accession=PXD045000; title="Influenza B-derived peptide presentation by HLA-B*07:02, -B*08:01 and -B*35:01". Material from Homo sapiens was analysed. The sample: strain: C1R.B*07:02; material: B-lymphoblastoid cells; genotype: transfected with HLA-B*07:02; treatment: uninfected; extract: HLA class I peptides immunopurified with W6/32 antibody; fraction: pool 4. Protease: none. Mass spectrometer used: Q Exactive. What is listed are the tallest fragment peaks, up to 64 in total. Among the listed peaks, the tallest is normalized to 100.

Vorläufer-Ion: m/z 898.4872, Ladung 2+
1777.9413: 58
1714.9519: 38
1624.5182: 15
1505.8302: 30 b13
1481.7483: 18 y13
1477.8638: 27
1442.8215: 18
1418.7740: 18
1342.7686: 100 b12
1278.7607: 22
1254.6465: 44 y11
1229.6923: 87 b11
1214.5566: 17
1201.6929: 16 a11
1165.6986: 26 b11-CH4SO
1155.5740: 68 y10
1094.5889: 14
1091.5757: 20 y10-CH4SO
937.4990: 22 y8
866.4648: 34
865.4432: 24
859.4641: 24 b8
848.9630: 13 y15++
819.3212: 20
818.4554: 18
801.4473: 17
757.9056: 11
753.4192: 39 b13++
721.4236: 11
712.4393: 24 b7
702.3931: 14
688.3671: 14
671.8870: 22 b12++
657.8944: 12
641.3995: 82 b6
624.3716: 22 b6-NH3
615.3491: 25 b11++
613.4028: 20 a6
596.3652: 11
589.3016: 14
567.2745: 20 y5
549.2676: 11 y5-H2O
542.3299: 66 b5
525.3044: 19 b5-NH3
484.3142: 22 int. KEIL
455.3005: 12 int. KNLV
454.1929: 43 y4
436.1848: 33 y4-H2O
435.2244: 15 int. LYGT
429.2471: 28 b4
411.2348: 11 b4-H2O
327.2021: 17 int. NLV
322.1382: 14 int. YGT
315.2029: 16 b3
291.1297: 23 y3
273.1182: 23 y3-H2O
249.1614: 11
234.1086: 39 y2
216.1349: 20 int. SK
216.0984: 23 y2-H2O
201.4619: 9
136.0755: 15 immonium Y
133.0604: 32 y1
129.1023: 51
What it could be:
#1 VSKNLVAM(ox)KEILYGTN, 99%
PTMs: oxidation on M8; Elemental formula: C79H134N20O25S; Calculated mass: 1794.9550 Da; Precursor mass error: +2.7 ppm; Explained intensity: 71%; Cleavages seen: 12 of 15; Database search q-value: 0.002; From protein: Calcium-binding protein 39 (CAB39, Q9Y376); Protein positions: 43-58; Organism: Homo sapiens; Measured neutral mass: 1794.960 Da